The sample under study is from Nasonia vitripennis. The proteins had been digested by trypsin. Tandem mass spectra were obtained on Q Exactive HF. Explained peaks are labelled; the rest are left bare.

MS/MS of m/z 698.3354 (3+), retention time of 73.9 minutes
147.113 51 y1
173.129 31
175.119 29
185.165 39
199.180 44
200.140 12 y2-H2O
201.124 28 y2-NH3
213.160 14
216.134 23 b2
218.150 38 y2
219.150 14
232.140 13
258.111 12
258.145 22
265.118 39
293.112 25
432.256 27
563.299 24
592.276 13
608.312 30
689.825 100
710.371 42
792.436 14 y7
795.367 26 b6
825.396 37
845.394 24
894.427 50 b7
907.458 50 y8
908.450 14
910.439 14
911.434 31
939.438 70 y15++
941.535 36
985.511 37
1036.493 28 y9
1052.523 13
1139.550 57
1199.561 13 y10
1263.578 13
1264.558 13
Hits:
* SKYWETVYEDSM(ox)NLIAK 0.99
Modifications: oxidation on M12
Molecular formula: C94H141N21O31S
Calculated monoisotopic mass: 2091.9823 Da
Share of listed intensity explained: 33%
Stretches of unproven order: S1-K2, Y3-T6, S11-I15